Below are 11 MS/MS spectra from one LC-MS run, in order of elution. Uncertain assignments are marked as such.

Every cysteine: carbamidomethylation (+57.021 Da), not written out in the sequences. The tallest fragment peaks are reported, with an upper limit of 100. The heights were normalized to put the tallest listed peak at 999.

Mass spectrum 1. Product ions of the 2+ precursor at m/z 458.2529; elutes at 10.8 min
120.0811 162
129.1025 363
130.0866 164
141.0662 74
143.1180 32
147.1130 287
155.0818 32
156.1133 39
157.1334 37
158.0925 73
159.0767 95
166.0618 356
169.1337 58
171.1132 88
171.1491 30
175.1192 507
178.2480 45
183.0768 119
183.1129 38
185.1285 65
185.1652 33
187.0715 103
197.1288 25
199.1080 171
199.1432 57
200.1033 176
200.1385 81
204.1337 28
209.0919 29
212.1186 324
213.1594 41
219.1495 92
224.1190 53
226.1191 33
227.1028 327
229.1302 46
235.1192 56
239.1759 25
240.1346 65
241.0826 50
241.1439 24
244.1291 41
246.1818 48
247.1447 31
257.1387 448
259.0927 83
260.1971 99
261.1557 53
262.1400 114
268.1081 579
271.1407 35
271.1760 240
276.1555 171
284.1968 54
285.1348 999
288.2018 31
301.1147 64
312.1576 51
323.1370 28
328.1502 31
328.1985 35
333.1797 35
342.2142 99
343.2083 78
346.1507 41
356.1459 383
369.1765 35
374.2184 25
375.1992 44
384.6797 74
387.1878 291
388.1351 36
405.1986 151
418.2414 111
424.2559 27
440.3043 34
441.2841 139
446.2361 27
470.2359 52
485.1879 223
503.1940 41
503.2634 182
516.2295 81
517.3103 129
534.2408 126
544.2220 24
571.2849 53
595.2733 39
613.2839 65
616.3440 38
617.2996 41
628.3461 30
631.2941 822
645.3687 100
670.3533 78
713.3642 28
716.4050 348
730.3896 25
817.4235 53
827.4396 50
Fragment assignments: {"175.1192": "y1", "418.2414": "y4", "517.3103": "y5", "645.3687": "y6", "716.4050": "y7", "200.1033": "b2", "271.1407": "b3", "670.3533": "b7", "158.0925": "y1-NH3", "229.1302": "y2-NH3", "628.3461": "y6-NH3", "827.4396": "y8-NH3", "183.0768": "b2-NH3"}
Possible peptides:
1. AQAQVTAAR	99%
Elemental formula: C37H66N14O13
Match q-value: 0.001
Order taken from the database: A1-Q2, T6-A7

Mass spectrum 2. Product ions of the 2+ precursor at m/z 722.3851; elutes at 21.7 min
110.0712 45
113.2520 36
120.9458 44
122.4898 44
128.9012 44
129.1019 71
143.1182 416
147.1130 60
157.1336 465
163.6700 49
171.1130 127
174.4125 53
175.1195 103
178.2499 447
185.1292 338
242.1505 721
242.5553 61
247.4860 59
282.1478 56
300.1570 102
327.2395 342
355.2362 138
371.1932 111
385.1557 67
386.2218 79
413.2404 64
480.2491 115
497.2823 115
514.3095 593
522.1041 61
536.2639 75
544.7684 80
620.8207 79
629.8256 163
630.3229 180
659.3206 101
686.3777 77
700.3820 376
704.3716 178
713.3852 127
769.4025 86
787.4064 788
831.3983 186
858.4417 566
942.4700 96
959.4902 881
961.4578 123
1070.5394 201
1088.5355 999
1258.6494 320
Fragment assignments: {"147.1130": "y1", "514.3095": "y4", "700.3820": "y6", "787.4064": "y7", "858.4417": "y8", "959.4902": "y9", "480.2491": "y9++", "1088.5355": "y10", "544.7684": "y10++", "1258.6494": "y12", "629.8256": "y12++", "686.3777": "y13++", "185.1292": "b2", "242.1505": "b3", "355.2362": "b4", "129.1019": "y1-H2O", "497.2823": "y4-NH3", "769.4025": "y7-H2O", "942.4700": "y9-NH3", "1070.5394": "y10-H2O", "536.2639": "y10-NH3++", "620.8207": "y12-H2O++", "157.1336": "a2", "327.2395": "a4", "143.1182": "int LG-CO", "171.1130": "int LG", "282.1478": "int GIE-H2O", "300.1570": "int GIE", "413.2404": "int LGIE", "630.3229": "y12++ isotope"}
Possible peptides:
1. ALGIETASGEPNRK isolated at M+1	99%
Elemental formula: C60H103N19O22
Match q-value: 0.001
Species: Moorella thermoacetica
Order taken from the database: G9-E10, P11-R13

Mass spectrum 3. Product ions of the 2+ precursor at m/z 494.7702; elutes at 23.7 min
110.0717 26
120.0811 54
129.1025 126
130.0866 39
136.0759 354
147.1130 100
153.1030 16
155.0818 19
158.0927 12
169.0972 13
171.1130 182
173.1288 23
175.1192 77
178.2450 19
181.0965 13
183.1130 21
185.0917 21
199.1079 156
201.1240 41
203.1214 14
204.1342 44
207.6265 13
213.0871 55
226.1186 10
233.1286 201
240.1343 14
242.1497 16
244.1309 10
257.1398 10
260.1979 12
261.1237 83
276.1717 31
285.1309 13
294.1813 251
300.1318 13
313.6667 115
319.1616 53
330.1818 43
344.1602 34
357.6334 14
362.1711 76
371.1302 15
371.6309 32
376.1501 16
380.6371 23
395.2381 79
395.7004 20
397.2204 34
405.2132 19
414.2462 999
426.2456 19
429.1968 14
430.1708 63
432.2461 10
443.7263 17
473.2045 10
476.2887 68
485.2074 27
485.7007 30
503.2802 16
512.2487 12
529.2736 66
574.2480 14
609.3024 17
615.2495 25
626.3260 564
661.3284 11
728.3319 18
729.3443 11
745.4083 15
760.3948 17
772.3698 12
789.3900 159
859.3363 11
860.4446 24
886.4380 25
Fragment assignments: {"175.1192": "y1", "414.2462": "y4", "207.6265": "y4++", "745.4083": "y7", "860.4446": "y8", "244.1309": "b2", "158.0927": "y1-NH3", "397.2204": "y4-NH3", "226.1186": "b2-H2O", "240.1343": "int PAA"}
Possible peptides:
1. KDLAM[Oxidation]PAAR	80%

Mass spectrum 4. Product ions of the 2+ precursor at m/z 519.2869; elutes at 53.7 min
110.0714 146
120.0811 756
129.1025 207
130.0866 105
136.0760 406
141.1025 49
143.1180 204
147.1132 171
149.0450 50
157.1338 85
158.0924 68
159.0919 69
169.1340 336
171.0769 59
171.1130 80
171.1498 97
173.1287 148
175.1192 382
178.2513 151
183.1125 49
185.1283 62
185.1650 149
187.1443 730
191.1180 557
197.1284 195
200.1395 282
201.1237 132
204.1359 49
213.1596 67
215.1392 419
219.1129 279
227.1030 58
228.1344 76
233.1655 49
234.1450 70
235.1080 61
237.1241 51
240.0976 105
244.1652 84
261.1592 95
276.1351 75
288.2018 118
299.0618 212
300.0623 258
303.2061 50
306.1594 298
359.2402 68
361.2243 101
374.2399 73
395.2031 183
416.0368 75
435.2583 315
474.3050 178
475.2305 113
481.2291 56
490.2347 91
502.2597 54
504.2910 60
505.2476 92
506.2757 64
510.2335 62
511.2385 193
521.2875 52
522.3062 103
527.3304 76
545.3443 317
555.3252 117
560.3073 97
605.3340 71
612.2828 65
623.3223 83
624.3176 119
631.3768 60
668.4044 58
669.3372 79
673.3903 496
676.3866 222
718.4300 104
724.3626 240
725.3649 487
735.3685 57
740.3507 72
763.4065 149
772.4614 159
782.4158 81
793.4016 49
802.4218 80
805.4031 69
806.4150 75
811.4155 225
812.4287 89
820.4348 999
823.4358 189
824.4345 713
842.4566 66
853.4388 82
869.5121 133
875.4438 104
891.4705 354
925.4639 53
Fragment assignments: {"175.1192": "y1", "395.2031": "y3", "510.2335": "y4", "623.3223": "y5", "724.3626": "y6", "823.4358": "y7", "215.1392": "b2", "158.0924": "y1-NH3", "806.4150": "y7-NH3", "197.1284": "b2-H2O", "187.1443": "a2", "136.0760": "imm. Y"}
Possible peptides:
1. TLVTLN[Deamidated]GYR	45%
2. TLVTIN[Deamidated]GYR	45%

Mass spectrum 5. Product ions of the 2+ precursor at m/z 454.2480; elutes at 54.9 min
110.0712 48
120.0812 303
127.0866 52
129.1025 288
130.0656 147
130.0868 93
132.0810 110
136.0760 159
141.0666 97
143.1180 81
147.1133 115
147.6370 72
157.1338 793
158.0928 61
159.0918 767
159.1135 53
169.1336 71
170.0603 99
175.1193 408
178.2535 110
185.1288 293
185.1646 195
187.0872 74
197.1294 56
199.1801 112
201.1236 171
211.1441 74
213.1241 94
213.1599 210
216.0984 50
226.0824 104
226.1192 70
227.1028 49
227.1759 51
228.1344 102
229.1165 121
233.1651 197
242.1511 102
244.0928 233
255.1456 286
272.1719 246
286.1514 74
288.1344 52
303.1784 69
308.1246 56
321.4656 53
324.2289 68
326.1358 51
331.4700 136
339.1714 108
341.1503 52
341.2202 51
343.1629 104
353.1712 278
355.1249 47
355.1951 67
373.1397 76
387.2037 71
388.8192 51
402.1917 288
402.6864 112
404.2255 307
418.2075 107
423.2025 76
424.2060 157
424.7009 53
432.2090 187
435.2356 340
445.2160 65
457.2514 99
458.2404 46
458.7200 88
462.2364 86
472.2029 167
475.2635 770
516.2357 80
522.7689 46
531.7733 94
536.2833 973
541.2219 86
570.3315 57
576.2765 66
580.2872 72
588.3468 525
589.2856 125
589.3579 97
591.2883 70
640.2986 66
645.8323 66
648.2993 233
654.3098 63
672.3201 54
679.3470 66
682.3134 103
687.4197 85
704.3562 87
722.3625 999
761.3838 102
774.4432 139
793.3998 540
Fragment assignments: {"175.1193": "y1", "272.1719": "y2", "435.2356": "y3", "536.2833": "y4", "722.3625": "y5", "793.3998": "y6", "185.1288": "b2", "158.0928": "y1-NH3", "255.1456": "y2-NH3", "418.2075": "y3-NH3", "704.3562": "y5-H2O", "353.1712": "y5-NH3++", "157.1338": "a2", "136.0760": "imm. Y", "159.0918": "imm. W"}
Possible peptides:
1. LAWTYPR isolated at M+1	99%
Elemental formula: C44H63N11O10
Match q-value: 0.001
Order taken from the database: none

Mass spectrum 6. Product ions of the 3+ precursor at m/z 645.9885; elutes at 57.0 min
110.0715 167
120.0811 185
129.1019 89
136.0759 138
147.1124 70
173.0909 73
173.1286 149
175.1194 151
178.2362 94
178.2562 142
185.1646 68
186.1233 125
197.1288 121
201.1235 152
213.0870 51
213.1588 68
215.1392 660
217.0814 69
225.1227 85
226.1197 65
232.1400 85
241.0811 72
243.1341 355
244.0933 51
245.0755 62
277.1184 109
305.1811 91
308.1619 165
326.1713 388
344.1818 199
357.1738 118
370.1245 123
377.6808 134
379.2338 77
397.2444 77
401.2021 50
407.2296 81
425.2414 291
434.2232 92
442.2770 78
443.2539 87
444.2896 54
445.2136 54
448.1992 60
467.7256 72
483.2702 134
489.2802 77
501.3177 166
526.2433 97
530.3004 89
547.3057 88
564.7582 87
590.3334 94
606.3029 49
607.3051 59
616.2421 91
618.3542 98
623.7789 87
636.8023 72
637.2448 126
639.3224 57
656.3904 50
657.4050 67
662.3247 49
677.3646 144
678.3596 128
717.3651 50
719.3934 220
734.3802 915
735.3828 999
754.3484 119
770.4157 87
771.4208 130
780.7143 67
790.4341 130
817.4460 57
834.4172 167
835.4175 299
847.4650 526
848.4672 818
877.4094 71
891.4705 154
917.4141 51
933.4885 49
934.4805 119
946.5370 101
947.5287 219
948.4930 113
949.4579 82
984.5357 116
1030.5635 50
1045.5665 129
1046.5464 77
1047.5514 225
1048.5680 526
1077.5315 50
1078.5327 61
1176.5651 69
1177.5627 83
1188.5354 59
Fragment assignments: {"147.1124": "y1", "305.1811": "y3", "434.2232": "y4", "547.3057": "y5", "618.3542": "y6", "719.3934": "y7", "790.4341": "y8", "891.4705": "y9", "226.1197": "b3", "526.2433": "b5", "639.3224": "b6", "754.3484": "b7", "377.6808": "b7++", "917.4141": "b8", "129.1019": "y1-H2O", "201.1235": "y2-NH3", "564.7582": "b10-H2O++", "110.0715": "imm. H", "136.0759": "imm. Y"}
Possible peptides:
1. PGAYHIDYQTATAIESAK	90%
Elemental formula: C86H130N22O29
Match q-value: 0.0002
Species: Moorella thermoacetica
Order taken from the database: P1-A3, Y4-H5, S16-A17

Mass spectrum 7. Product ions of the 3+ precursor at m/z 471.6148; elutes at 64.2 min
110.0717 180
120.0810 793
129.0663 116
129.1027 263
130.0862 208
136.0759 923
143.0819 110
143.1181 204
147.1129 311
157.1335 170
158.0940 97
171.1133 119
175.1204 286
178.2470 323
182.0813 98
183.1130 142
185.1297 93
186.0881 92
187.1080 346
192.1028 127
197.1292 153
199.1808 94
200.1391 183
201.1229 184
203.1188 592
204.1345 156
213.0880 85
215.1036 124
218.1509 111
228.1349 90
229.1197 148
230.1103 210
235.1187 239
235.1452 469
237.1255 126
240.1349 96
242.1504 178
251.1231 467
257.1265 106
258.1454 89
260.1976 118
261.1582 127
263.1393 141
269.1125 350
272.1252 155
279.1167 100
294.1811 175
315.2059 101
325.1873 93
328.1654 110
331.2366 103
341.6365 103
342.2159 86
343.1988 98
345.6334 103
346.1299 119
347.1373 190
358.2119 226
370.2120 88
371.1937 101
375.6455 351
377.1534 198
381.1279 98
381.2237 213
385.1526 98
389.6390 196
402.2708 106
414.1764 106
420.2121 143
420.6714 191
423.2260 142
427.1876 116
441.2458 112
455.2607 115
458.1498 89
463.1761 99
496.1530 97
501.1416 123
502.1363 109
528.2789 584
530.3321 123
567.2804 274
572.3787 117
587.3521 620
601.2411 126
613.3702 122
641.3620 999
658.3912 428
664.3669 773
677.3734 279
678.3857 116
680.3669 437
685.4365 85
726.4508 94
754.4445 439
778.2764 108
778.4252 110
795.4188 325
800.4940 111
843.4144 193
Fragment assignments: {"147.1129": "y1", "218.1509": "y2", "331.2366": "y3", "402.2708": "y4", "530.3321": "y6", "587.3521": "y7", "294.1811": "y7++", "658.3912": "y8", "528.2789": "b4", "641.3620": "b5", "754.4445": "b6", "129.1027": "y1-H2O", "130.0862": "y1-NH3", "200.1391": "y2-H2O", "201.1229": "y2-NH3", "381.2237": "b3-H2O", "613.3702": "a5", "726.4508": "a6", "186.0881": "int AGG", "242.1504": "int LAG", "257.1265": "int AGGA"}
Possible peptides:
1. RLEELLAGGAALAK isolated at M+1	99%
Elemental formula: C62H110N18O19
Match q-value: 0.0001
Order taken from the database: R1-E4, G9-A10

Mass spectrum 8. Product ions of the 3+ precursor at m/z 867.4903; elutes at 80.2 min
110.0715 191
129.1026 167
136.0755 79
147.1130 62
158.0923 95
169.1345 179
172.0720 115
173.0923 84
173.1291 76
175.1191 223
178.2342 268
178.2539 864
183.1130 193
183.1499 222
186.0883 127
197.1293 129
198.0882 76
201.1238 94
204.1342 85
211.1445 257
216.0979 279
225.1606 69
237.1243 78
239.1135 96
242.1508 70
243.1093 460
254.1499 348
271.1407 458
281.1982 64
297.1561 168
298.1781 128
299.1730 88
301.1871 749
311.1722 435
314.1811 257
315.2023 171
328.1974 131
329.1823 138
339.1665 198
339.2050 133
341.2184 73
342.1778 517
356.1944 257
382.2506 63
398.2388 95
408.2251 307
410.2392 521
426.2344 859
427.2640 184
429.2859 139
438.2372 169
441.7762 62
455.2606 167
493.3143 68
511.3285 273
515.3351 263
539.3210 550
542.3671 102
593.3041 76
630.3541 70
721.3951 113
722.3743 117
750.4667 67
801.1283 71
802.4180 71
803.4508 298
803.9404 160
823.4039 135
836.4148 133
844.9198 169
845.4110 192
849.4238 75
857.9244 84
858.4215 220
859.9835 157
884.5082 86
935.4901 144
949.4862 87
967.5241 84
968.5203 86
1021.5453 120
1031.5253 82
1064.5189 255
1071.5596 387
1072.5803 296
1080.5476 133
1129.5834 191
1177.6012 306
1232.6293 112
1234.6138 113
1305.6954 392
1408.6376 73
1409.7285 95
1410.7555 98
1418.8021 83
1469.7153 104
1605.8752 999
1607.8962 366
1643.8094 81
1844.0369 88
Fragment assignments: {"147.1130": "y1", "204.1342": "y2", "301.1871": "y3", "429.2859": "y4", "542.3671": "y5", "1605.8752": "y15", "803.4508": "y15++", "859.9835": "y16++", "967.5241": "y18++", "271.1407": "b3", "342.1778": "b4", "455.2606": "b5", "438.2372": "b5-NH3", "129.1026": "a2", "314.1811": "a4", "427.2640": "a5", "243.1093": "int GNA", "254.1499": "int PVG", "298.1781": "int PLS", "299.1730": "int NAL", "311.1722": "int LSQ-H2O", "329.1823": "int LSQ", "339.2050": "int QIP", "356.1944": "int GNAL", "426.2344": "int PLSQ", "539.3210": "int PLSQI", "110.0715": "imm. H"}
Possible peptides:
1. VGNALPLSQIPVGTMVHNVELKPGK isolated at M+2	99%
Elemental formula: C116H196N32O33S
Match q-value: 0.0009
Species: Moorella thermoacetica
Order taken from the database: V1-N3, P6-L7, S8-Q9, P11-E20

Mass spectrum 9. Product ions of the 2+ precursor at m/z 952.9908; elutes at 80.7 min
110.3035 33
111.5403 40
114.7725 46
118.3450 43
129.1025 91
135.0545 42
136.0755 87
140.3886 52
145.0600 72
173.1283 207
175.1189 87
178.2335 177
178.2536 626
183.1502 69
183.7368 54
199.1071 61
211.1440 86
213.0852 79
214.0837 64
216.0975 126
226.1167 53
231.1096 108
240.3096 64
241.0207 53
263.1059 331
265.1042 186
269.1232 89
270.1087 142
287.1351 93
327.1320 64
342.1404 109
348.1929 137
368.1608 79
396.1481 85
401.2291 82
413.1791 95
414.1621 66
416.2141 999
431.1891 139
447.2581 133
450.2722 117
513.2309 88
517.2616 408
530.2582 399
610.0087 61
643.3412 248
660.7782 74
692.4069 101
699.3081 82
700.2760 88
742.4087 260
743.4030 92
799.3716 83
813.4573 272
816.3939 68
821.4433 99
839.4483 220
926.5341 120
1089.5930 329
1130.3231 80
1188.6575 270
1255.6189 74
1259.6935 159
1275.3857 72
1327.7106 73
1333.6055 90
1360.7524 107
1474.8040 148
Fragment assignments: {"416.2141": "y4", "530.2582": "y5", "643.3412": "y6", "742.4087": "y7", "813.4573": "y8", "926.5341": "y9", "1089.5930": "y10", "1188.6575": "y11", "1259.6935": "y12", "1360.7524": "y13", "1474.8040": "y14", "145.0600": "b2", "431.1891": "b5", "816.3939": "b9", "129.1025": "y1-H2O", "513.2309": "y5-NH3", "214.0837": "b3-H2O", "342.1404": "b4-H2O", "413.1791": "b5-H2O", "414.1621": "b5-NH3", "699.3081": "b8-H2O", "799.3716": "b9-NH3", "216.0975": "int SQ", "269.1232": "int NPG", "270.1087": "int PGD", "287.1351": "int SQA", "348.1929": "int YLA", "447.2581": "int AVYL", "136.0755": "imm. Y"}
Possible peptides:
1. SGSQANTAVYLAVLNPGDK	99%
Elemental formula: C82H133N23O29
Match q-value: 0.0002
Order taken from the database: S1-G2, S3-A5, P16-K19

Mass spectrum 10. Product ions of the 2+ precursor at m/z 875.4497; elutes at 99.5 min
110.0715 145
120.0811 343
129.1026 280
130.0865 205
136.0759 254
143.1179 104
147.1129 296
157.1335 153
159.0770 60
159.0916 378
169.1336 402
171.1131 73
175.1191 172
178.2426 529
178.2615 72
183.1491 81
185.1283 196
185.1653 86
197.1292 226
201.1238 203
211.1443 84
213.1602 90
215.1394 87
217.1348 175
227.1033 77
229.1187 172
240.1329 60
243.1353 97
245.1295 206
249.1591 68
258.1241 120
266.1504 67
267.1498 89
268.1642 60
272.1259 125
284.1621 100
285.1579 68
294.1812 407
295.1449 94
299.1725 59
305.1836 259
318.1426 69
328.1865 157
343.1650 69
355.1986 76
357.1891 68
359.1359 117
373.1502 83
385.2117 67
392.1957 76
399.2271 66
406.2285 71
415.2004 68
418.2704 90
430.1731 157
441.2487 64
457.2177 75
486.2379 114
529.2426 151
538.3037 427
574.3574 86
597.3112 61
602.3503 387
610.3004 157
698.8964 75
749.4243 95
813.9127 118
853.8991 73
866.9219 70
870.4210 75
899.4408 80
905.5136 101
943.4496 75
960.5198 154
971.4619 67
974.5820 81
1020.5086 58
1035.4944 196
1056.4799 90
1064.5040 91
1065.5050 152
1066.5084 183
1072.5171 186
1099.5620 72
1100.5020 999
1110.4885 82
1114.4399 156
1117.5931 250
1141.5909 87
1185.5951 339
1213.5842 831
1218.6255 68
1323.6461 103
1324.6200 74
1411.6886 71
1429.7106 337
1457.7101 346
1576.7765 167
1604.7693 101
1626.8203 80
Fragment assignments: {"147.1129": "y1", "406.2285": "y4", "602.3503": "y6", "749.4243": "y7", "905.5136": "y9", "1117.5931": "y11", "1218.6255": "y12", "197.1292": "b2", "284.1621": "b3", "385.2117": "b4", "129.1026": "y1-H2O", "130.0865": "y1-NH3", "1099.5620": "y11-H2O", "266.1504": "b3-H2O", "169.1336": "a2", "120.0811": "imm. F"}
Possible peptides:
1. PVSTFTPDGVFPVGTTK	90%
Elemental formula: C81H124N18O25
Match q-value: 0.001
Order taken from the database: P1-V2, P7-D8, G9-V10, P12-V13, G14-T16

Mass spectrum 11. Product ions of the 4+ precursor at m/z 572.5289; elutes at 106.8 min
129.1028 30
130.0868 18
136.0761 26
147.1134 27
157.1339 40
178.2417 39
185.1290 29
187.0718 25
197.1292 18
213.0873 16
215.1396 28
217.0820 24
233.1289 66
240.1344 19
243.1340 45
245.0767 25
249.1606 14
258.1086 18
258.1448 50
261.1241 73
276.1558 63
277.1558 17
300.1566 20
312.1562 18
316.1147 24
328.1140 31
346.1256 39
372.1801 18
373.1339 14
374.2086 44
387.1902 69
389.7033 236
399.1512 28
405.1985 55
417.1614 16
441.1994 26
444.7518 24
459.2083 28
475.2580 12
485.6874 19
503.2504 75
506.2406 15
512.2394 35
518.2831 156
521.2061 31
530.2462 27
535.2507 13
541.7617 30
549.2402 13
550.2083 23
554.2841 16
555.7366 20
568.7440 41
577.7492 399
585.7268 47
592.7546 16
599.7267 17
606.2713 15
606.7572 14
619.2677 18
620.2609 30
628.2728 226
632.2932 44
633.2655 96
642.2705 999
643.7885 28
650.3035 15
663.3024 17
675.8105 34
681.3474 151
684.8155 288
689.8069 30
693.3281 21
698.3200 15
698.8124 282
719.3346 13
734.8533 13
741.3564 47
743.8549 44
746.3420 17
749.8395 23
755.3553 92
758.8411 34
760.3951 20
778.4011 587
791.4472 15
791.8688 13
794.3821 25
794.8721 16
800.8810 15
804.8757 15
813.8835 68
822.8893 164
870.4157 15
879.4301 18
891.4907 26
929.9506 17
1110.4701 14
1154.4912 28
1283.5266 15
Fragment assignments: {"147.1134": "y1", "276.1558": "y2", "405.1985": "y3", "518.2831": "y4", "681.3474": "y5", "778.4011": "y6", "389.7033": "y6++", "891.4907": "y7", "693.3281": "y11++", "743.8549": "y12++", "794.3821": "y13++", "822.8893": "y14++", "879.4301": "y15++", "929.9506": "y16++", "185.1290": "b2", "300.1566": "b3", "530.2462": "b5", "1154.4912": "b11", "1283.5266": "b12", "129.1028": "y1-H2O", "130.0868": "y1-NH3", "258.1448": "y2-H2O", "387.1902": "y3-H2O", "760.3951": "y6-H2O", "684.8155": "y11-NH3++", "734.8533": "y12-H2O++", "813.8835": "y14-H2O++", "512.2394": "b5-H2O", "157.1339": "a2", "316.1147": "int ADE", "328.1140": "int DET-H2O", "346.1256": "int DET", "372.1801": "int LEE", "374.2086": "int LPY", "417.1614": "int ADET", "459.2083": "int DETI", "503.2504": "int PYLE", "632.2932": "int PYLEE", "136.0761": "imm. Y"}
Possible peptides:
1. IADETIGTTVDEILPYLEEK with a calcium ion in place of two protons (+37.947 Da); the site is not settled	90%
Species: Moorella thermoacetica

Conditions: Sample origin: Moorella thermoacetica ATCC 39073. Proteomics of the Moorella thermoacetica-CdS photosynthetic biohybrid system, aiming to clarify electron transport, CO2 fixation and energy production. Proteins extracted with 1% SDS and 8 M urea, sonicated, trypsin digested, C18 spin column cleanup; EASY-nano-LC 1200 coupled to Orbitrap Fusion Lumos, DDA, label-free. Sample details: strain: ATCC 39073. Protease for the digest: trypsin. Spectra were acquired by HCD fragmentation; the instrument was Orbitrap Fusion Lumos.